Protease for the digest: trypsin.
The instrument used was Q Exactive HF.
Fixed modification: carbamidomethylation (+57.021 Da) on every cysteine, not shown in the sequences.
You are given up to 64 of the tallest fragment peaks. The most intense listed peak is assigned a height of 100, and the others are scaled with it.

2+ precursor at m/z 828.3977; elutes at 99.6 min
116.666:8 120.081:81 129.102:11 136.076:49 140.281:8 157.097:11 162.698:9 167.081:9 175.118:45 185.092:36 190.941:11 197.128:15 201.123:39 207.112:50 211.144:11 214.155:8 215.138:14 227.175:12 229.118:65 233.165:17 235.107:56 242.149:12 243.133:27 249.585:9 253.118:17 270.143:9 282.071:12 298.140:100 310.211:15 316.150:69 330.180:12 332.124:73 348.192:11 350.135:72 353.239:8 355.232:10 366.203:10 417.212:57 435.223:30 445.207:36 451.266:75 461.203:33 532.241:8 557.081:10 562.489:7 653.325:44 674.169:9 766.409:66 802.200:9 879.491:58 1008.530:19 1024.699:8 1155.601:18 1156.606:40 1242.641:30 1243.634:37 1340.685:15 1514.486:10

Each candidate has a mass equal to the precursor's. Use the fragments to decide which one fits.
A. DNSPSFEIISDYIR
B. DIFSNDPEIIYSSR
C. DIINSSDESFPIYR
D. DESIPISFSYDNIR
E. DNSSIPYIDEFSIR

Answer: A

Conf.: secure
Identified fragments:
120.08,Imm-F
136.08,Imm-Y
175.12,y1
298.14,internal-ISD-H2O
316.15,internal-ISD
451.27,y3
461.20,internal-PSFE
653.33,y5
766.41,y6
879.49,y7
1008.53,y8
1155.60,y9
1242.64,y10
1243.63,y10 iso1